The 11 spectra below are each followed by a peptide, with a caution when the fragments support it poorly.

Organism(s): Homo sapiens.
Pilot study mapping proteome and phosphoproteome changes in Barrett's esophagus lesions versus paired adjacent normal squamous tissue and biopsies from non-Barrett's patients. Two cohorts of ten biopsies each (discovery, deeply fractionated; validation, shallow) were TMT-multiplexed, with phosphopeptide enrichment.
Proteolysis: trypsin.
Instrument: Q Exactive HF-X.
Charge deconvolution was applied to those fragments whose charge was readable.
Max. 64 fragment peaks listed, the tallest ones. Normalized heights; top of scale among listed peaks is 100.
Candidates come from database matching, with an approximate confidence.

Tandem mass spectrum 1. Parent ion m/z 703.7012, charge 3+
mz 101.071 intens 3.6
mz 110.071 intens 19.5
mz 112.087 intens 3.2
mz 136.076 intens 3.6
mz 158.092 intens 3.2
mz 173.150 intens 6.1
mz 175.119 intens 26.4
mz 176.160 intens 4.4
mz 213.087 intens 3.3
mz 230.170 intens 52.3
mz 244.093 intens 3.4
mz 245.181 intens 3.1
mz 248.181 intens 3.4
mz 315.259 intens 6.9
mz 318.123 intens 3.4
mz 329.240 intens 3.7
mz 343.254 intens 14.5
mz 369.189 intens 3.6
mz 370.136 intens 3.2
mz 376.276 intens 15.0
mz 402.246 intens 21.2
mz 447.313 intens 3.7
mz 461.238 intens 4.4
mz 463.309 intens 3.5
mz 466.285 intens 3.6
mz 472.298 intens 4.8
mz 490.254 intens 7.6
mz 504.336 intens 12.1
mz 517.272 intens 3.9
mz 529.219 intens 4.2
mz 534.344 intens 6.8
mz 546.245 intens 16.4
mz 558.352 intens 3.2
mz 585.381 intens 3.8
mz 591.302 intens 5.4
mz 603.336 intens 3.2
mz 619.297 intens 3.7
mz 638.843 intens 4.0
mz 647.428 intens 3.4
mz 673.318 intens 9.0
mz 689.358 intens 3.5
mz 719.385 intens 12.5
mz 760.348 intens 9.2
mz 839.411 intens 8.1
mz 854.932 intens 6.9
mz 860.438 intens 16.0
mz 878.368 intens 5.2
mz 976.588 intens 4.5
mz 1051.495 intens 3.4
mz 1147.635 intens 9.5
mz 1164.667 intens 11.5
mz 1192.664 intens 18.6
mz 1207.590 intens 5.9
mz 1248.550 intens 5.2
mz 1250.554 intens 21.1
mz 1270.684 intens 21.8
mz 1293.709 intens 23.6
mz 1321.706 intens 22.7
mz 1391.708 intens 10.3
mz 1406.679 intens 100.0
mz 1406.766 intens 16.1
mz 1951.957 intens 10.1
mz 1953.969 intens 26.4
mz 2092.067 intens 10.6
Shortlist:
  [TMT6plex]-LLETTDRPDGHQN[Deamidated]NLR (80%)
  something else (20%)
Measured neutral mass: 2108.082 Da
Peak labels: 101.071 -> Imm-Q; 110.071 -> Imm-H; 112.087 -> Imm-R-NH3; 158.092 -> y1-NH3; 175.119 -> y1; 230.170 -> whole tag; 315.259 -> a1; 343.254 -> b1; 402.246 -> y3; 517.272 -> y4; 585.381 -> b3; 839.411 -> y7; 1051.495 -> y9; 1207.590 -> y10; 1270.684 -> b9

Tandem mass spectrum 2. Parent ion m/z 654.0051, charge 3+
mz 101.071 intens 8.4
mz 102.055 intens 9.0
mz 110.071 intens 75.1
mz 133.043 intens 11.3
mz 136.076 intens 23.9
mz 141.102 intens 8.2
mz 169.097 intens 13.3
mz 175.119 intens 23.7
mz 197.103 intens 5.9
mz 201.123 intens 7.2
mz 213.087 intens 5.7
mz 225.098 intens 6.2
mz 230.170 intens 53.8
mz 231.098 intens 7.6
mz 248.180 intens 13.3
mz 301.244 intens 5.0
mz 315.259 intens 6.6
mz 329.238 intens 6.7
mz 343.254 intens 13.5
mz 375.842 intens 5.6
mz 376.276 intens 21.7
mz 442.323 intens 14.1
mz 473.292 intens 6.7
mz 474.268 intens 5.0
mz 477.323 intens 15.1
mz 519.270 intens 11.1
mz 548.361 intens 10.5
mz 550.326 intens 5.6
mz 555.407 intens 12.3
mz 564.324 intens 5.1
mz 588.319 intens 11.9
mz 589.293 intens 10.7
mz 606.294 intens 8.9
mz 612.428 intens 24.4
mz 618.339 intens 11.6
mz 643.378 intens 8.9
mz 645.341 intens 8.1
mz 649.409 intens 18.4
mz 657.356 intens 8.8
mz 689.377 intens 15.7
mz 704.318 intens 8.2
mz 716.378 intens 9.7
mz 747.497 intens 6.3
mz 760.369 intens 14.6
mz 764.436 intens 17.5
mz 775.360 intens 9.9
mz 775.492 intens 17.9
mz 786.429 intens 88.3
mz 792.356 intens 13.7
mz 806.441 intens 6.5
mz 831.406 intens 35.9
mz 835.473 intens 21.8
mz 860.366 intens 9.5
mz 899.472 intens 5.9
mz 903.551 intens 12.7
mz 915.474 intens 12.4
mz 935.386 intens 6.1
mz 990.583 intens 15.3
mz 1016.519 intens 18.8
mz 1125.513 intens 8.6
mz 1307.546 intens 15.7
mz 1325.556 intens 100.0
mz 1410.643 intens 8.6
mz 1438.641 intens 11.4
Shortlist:
  AGDK[TMT6plex]DDITEPAVC[Carbamidomethyl]ALR (99%)
Monoisotopic mass: 1958.9934 Da; Cleavages seen: 9 of 15; Measured neutral mass: 1958.993 Da
Peak labels: 101.071 -> a2; 102.055 -> Imm-E; 133.043 -> Imm-C(cam); 175.119 -> y1; 230.170 -> whole tag; 519.270 -> y4; 588.319 -> internal DK[TMT6plex]D; 618.339 -> y5; 645.341 -> internal GDK[TMT6plex]D; 689.377 -> y6; 716.378 -> b5; 786.429 -> y7; 831.406 -> b6; 915.474 -> y8; 1016.519 -> y9

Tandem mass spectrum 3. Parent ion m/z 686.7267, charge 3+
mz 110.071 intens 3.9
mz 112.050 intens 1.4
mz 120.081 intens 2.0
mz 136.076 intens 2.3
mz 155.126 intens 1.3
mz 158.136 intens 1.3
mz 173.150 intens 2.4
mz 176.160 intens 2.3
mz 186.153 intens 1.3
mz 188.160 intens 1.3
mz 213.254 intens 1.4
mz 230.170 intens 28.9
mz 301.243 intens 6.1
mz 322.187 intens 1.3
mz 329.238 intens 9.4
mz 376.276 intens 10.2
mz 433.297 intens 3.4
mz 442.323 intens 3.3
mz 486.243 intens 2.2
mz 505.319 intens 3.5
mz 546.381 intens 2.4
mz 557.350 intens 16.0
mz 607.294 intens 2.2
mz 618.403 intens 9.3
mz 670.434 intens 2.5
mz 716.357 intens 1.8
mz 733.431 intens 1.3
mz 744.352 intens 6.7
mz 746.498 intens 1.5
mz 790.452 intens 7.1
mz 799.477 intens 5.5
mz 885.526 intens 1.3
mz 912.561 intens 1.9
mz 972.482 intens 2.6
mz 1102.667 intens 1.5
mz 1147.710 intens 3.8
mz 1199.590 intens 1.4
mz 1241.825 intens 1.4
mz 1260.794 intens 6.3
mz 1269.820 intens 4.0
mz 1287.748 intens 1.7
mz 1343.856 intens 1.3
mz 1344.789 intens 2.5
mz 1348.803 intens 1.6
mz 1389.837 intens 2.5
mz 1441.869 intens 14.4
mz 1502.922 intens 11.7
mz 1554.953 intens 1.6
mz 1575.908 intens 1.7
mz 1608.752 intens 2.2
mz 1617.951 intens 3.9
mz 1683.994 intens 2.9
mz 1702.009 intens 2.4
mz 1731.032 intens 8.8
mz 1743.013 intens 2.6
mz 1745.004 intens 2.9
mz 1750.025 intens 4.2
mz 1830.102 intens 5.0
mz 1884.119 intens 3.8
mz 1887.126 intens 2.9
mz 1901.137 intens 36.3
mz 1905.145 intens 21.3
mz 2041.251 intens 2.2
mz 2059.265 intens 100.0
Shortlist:
  [TMT6plex]-DFN[Deamidated]HINVELSLLGK[TMT6plex] (85%)
  something else (15%)
Monoisotopic mass: 2057.1563 Da; Cleavages seen: 8 of 13; Measured neutral mass: 2057.158 Da
Peak labels: 110.071 -> Imm-H; 120.081 -> Imm-F; 230.170 -> whole tag; 376.276 -> y1; 433.297 -> y2; 486.243 -> b6++; 546.381 -> y3; 607.294 -> b3; 716.357 -> a4; 744.352 -> b4; 746.498 -> y5; 1199.590 -> b8

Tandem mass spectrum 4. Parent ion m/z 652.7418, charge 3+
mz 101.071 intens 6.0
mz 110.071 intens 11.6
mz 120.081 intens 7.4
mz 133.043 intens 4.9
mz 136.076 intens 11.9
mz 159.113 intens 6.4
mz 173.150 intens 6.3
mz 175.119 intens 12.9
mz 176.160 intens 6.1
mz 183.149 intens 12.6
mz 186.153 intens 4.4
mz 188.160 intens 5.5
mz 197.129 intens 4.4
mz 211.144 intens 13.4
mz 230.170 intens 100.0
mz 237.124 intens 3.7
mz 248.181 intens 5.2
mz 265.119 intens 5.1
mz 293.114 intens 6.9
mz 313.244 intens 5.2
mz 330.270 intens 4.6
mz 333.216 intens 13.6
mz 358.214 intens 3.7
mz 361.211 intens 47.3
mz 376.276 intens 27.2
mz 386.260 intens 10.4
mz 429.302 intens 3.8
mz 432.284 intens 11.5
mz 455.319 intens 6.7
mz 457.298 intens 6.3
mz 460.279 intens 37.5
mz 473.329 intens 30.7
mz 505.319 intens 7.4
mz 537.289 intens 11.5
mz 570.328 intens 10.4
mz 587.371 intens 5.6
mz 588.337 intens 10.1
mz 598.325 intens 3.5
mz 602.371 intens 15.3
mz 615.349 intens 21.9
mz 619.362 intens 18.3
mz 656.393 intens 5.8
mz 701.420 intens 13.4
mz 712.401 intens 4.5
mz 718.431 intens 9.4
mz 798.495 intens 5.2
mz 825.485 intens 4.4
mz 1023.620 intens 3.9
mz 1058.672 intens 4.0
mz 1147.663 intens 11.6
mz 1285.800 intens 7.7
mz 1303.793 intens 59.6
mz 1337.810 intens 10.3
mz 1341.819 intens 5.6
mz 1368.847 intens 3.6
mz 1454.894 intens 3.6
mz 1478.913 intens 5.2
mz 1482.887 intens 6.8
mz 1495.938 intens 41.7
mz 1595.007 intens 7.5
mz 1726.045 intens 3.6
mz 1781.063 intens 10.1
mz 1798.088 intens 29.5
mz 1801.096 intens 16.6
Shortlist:
  [TMT6plex]-MVPLLNK[TMT6plex]NNPK[TMT6plex] at M+1 (99%)
Monoisotopic mass: 1954.2006 Da; Cleavages seen: 8 of 10; Measured neutral mass: 1955.204 Da (M+1 peak)
Peak labels: 230.170 -> whole tag; 333.216 -> a1; 361.211 -> b1; 376.276 -> y1; 432.284 -> a2; 455.319 -> y2-H2O; 460.279 -> b2; 473.329 -> y2; 587.371 -> y3; 701.420 -> y4; 1058.672 -> y5; 1285.800 -> y7; 1368.847 -> b8; 1454.894 -> a9; 1478.913 -> y9-NH3; 1482.887 -> b9; 1495.938 -> y9; 1595.007 -> y10

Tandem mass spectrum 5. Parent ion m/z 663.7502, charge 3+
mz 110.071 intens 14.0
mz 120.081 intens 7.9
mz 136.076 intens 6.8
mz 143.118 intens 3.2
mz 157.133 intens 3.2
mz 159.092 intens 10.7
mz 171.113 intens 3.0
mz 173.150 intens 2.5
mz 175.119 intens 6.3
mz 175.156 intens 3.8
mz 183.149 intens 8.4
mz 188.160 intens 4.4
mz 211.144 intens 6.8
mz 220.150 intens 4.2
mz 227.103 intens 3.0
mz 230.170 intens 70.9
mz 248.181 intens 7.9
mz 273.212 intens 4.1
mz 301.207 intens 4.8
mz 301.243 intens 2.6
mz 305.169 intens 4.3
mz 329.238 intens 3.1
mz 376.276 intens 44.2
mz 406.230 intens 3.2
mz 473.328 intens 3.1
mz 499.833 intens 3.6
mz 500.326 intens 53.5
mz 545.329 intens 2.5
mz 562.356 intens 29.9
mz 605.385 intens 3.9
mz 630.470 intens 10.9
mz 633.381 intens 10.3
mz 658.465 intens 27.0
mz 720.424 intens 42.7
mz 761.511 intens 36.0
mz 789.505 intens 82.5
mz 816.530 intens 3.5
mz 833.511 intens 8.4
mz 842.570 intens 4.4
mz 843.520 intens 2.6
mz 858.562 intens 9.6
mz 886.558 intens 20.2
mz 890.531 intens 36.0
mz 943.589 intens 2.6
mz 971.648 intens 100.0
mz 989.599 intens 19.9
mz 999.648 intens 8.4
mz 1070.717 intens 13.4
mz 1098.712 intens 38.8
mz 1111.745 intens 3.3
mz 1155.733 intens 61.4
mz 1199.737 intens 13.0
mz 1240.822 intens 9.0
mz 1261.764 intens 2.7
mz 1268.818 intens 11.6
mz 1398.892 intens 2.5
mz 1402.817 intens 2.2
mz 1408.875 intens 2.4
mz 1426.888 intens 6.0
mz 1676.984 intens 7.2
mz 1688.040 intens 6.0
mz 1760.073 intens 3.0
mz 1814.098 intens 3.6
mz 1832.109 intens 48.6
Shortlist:
  [TMT6plex]-AK[TMT6plex]MPIVGLGTWK[TMT6plex] at M+1 (99%)
Monoisotopic mass: 1987.2261 Da; Cleavages seen: 10 of 11; Measured neutral mass: 1988.229 Da (M+1 peak)
Peak labels: 143.118 -> internal GL-CO; 159.092 -> Imm-W; 171.113 -> internal GL; 183.149 -> internal PI-CO; 211.144 -> internal PI; 230.170 -> whole tag; 273.212 -> a1; 301.207 -> b1; 376.276 -> y1; 500.326 -> b5++; 545.329 -> y2-NH3; 562.356 -> y2; 630.470 -> a2; 658.465 -> b2; 720.424 -> y4; 761.511 -> a3; 789.505 -> b3; 833.511 -> y5; 858.562 -> a4; 886.558 -> b4; 890.531 -> y6; 971.648 -> a5; 989.599 -> y7; 999.648 -> b5; 1070.717 -> a6; 1098.712 -> b6; 1155.733 -> b7; 1199.737 -> y9; 1240.822 -> a8; 1268.818 -> b8; 1398.892 -> a10; 1408.875 -> b10-H2O; 1426.888 -> b10; 1688.040 -> y11

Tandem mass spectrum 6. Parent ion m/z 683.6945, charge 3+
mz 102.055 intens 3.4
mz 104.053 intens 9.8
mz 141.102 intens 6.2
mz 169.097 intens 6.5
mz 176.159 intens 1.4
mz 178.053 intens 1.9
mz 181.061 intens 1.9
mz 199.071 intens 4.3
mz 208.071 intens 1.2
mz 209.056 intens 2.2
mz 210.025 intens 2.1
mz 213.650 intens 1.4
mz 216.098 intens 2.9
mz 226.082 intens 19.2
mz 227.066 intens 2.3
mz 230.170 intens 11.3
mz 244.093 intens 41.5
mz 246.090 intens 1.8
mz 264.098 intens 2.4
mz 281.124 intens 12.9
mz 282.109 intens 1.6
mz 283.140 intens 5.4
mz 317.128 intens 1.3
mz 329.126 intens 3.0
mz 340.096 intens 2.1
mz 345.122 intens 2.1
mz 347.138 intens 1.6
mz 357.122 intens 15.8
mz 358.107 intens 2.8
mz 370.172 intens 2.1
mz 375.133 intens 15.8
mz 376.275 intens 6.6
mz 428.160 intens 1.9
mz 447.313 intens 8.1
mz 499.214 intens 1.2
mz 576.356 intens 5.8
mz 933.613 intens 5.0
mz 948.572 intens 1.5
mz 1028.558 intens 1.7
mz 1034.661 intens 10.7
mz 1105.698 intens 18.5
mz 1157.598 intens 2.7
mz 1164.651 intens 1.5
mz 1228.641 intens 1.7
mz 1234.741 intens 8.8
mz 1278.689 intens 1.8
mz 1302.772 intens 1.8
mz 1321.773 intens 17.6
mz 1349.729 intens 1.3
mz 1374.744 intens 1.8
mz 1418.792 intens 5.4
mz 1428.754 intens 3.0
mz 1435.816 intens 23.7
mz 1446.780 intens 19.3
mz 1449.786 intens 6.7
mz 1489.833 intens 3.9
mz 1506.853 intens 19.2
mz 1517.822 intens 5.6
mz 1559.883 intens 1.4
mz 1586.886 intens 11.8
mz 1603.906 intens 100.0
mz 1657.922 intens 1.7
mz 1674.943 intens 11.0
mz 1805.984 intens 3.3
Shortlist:
  ENMAPANSEATK[TMT6plex]EAK[TMT6plex] (99%)
Monoisotopic mass: 2048.0614 Da; Cleavages seen: 13 of 14; Measured neutral mass: 2048.062 Da
Peak labels: 102.055 -> a1; 104.053 -> Imm-M; 141.102 -> internal AP-CO; 169.097 -> internal AP; 216.098 -> a2; 226.082 -> b2-H2O; 227.066 -> b2-NH3; 230.170 -> whole tag; 244.093 -> b2; 246.090 -> internal NM; 283.140 -> internal PAN; 317.128 -> internal NMA; 347.138 -> a3; 357.122 -> b3-H2O; 358.107 -> b3-NH3; 370.172 -> internal PANS; 375.133 -> b3; 376.275 -> y1; 428.160 -> b4-H2O; 447.313 -> y2; 499.214 -> internal PANSE; 576.356 -> y3; 933.613 -> y4; 1034.661 -> y5; 1105.698 -> y6; 1234.741 -> y7; 1321.773 -> y8; 1418.792 -> y9-NH3; 1435.816 -> y9; 1489.833 -> y10-NH3; 1506.853 -> y10; 1586.886 -> y11-NH3; 1603.906 -> y11; 1657.922 -> y12-NH3; 1674.943 -> y12; 1805.984 -> y13

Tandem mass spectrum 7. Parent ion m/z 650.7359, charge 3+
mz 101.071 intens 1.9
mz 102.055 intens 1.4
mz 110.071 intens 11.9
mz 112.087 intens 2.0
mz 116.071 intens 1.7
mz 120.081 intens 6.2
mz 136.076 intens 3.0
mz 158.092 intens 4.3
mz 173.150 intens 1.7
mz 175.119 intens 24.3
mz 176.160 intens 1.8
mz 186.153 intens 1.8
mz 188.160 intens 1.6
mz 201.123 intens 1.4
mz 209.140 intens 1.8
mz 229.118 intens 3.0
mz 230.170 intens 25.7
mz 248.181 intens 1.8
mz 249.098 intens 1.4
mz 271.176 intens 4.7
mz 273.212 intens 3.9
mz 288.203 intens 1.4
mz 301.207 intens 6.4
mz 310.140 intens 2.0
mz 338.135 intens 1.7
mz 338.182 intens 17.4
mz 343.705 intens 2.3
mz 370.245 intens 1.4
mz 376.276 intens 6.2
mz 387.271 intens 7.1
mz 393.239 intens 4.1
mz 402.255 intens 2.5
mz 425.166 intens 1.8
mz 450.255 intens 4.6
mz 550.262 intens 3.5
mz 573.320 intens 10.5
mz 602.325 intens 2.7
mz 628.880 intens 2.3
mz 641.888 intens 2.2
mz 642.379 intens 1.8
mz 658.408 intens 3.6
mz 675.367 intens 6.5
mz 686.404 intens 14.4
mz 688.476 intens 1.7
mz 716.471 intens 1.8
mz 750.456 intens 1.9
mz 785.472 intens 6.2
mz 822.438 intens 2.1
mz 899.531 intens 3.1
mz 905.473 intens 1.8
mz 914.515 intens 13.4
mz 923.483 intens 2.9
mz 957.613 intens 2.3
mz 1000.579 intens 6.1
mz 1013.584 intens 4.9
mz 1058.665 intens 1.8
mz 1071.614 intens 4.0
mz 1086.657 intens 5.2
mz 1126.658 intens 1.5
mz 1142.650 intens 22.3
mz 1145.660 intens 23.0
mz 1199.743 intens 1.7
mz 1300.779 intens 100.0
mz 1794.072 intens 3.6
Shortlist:
  [TMT6plex]-K[TMT6plex]ELQELSSSIK[TMT6plex] at M+1 (70%)
  something else (30%)
Measured neutral mass: 1949.186 Da (M+1 peak)
Peak labels: 101.071 -> Imm-Q; 102.055 -> Imm-E; 230.170 -> whole tag; 376.276 -> y1; 688.476 -> a2; 716.471 -> b2; 750.456 -> y5; 957.613 -> b4; 1058.665 -> a5; 1086.657 -> b5; 1199.743 -> b6

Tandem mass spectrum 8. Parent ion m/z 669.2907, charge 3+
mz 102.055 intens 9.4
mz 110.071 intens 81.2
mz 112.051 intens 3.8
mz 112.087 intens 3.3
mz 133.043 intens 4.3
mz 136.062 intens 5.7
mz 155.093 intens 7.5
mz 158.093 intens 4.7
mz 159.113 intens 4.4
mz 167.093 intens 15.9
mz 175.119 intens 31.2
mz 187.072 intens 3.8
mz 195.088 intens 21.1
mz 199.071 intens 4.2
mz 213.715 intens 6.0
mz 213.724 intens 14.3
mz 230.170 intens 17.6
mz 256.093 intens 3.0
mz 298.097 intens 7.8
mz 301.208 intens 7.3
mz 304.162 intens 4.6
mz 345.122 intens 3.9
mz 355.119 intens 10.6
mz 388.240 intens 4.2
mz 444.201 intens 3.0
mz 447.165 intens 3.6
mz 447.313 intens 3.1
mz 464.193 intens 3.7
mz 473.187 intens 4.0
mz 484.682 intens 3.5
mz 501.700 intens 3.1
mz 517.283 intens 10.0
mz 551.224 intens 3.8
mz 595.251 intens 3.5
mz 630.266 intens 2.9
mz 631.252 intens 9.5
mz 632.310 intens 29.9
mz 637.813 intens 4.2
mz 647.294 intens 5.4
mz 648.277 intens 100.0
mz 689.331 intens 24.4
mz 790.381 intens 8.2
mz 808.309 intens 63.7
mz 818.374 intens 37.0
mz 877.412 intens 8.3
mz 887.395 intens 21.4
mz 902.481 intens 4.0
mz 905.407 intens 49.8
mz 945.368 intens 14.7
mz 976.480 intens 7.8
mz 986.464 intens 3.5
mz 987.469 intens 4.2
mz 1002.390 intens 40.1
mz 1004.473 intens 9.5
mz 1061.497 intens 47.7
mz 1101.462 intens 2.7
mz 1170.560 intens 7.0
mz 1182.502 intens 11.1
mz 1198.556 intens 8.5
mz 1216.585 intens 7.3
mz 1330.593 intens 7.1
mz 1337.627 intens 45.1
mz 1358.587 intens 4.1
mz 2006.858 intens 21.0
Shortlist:
  [TMT6plex]-ASEDGESVGHC[Carbamidomethyl]PSC[Carbamidomethyl]Q[Deamidated]R (99%)
Monoisotopic mass: 2004.8468 Da; Cleavages seen: 15 of 15; Measured neutral mass: 2004.850 Da
Peak labels: 102.055 -> Imm-E; 110.071 -> Imm-H; 112.087 -> Imm-R-NH3; 133.043 -> Imm-C(cam); 158.093 -> y1-NH3; 167.093 -> internal GH-CO; 175.119 -> y1; 187.072 -> internal GE; 195.088 -> internal GH; 230.170 -> whole tag; 298.097 -> internal HC[Carbamidomethyl]; 301.208 -> b1; 304.162 -> y2; 345.122 -> internal C[Carbamidomethyl]PS; 355.119 -> internal GHC[Carbamidomethyl]; 388.240 -> b2; 447.165 -> y3-NH3; 464.193 -> y3; 473.187 -> y7++; 501.700 -> y8++; 517.283 -> b3; 551.224 -> y4; 630.266 -> y5-H2O; 631.252 -> y5-NH3; 632.310 -> b4; 648.277 -> y5; 689.331 -> b5; 790.381 -> a6; 808.309 -> y6; 818.374 -> b6; 877.412 -> a7; 887.395 -> b7-H2O; 905.407 -> b7; 945.368 -> y7; 976.480 -> a8; 986.464 -> b8-H2O; 987.469 -> b8-H2O isotope; 1002.390 -> y8; 1004.473 -> b8; 1061.497 -> b9; 1101.462 -> y9; 1170.560 -> a10; 1198.556 -> b10; 1330.593 -> a11; 1358.587 -> b11

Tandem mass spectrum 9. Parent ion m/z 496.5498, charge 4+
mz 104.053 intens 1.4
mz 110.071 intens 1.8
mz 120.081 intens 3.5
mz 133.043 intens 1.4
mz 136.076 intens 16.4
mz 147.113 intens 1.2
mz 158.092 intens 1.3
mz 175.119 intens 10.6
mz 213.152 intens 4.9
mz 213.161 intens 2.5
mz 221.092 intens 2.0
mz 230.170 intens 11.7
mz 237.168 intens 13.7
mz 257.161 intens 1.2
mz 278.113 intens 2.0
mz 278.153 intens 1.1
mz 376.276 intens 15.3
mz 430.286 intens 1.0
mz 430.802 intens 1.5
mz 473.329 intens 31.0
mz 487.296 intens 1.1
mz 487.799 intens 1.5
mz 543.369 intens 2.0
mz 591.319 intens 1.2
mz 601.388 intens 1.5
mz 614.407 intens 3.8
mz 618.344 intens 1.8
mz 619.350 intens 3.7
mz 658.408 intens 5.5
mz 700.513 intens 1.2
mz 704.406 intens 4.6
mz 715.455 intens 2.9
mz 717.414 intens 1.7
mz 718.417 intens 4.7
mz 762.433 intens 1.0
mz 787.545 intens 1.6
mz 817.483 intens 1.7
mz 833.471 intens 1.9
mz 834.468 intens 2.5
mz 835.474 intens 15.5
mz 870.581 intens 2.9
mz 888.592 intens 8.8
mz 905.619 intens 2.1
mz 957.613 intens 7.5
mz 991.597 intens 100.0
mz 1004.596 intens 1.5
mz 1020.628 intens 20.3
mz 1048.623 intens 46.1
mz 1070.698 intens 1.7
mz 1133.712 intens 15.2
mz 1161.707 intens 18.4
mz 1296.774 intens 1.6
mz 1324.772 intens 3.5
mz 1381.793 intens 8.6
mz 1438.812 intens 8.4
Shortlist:
  [TMT6plex]-LK[TMT6plex]STC[Carbamidomethyl]IYGGAPK[TMT6plex] at M+1 (99%)
Monoisotopic mass: 1981.1639 Da; Cleavages seen: 10 of 11; Measured neutral mass: 1982.170 Da (M+1 peak)
Peak labels: 133.043 -> Imm-C(cam); 136.076 -> Imm-Y; 221.092 -> internal YG; 230.170 -> whole tag; 237.168 -> y2++; 278.113 -> internal YGG; 376.276 -> y1; 473.329 -> y2; 601.388 -> y4; 658.408 -> y5; 700.513 -> b2; 787.545 -> b3; 870.581 -> b4-H2O; 888.592 -> b4; 1020.628 -> a5; 1048.623 -> b5; 1133.712 -> a6; 1161.707 -> b6; 1296.774 -> a7; 1324.772 -> b7; 1381.793 -> b8; 1438.812 -> b9

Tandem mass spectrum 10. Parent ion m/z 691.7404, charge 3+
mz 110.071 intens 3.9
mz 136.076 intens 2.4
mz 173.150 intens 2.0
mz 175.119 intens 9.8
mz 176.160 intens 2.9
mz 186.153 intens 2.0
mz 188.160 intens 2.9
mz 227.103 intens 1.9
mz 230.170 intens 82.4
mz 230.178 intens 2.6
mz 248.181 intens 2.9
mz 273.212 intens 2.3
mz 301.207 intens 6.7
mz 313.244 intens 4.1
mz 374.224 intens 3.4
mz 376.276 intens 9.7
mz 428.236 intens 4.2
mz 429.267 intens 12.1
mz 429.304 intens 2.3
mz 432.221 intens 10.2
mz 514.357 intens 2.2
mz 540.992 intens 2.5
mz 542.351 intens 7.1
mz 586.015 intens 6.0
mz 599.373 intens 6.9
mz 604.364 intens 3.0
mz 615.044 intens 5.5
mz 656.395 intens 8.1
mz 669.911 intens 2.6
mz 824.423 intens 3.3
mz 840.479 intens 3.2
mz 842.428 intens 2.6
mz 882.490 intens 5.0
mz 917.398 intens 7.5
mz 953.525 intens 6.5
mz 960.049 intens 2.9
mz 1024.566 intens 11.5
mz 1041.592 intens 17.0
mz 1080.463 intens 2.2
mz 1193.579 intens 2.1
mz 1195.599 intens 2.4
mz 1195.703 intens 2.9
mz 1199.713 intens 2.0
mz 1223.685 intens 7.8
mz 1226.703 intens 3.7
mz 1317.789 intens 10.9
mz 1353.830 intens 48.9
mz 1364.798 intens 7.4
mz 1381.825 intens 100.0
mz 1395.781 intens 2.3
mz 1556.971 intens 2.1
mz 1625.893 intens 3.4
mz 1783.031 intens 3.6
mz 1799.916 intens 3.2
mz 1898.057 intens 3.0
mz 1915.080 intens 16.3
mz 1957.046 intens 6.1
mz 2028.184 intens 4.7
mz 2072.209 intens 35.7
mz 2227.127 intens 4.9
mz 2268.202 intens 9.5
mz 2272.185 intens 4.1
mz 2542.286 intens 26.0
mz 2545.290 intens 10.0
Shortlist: unassigned
Measured neutral mass: 2072.199 Da

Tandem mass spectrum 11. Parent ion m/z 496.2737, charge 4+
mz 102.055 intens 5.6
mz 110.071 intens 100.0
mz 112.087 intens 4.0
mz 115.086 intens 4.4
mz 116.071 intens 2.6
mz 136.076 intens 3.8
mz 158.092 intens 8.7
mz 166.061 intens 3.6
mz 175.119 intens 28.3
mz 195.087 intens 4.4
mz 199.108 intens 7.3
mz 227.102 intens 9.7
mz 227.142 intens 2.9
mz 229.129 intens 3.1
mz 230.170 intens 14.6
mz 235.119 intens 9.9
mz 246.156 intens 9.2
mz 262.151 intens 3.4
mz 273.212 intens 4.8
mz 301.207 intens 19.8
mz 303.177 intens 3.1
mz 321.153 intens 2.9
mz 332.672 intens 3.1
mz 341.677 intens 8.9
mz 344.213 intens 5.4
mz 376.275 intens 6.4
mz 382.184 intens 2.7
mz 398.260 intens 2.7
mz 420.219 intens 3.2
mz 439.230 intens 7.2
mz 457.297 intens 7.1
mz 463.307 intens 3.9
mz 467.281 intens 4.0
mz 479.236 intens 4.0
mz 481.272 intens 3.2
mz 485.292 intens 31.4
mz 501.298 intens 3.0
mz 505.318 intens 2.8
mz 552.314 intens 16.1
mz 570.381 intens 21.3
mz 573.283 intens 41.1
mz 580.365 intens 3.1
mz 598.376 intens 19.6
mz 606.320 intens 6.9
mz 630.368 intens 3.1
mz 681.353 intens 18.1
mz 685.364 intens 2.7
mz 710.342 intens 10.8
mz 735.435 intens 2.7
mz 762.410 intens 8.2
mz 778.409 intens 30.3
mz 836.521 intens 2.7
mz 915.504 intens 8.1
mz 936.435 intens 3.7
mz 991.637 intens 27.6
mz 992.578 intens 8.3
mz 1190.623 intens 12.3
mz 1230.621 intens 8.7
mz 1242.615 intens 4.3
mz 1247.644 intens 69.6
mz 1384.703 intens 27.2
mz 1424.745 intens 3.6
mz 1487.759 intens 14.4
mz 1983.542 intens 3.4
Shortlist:
  [TMT6plex]-APSIHGGSGGR[Methyl]GVSVSSAR (85%)
  something else (15%)
Monoisotopic mass: 1981.0656 Da; Cleavages seen: 11 of 18; Measured neutral mass: 1981.066 Da
Peak labels: 110.071 -> Imm-H; 112.087 -> Imm-R-NH3; 158.092 -> y1-NH3; 175.119 -> y1; 195.087 -> internal HG; 229.129 -> y2-NH3; 230.170 -> whole tag; 246.156 -> y2; 273.212 -> a1; 301.207 -> b1; 398.260 -> b2; 420.219 -> y4; 457.297 -> a3; 467.281 -> b3-H2O; 485.292 -> b3; 570.381 -> a4; 580.365 -> b4-H2O; 598.376 -> b4; 606.320 -> y6; 735.435 -> b5; 762.410 -> y8; 915.504 -> y9-NH3; 1190.623 -> y13; 1230.621 -> y14-NH3; 1247.644 -> y14; 1384.703 -> y15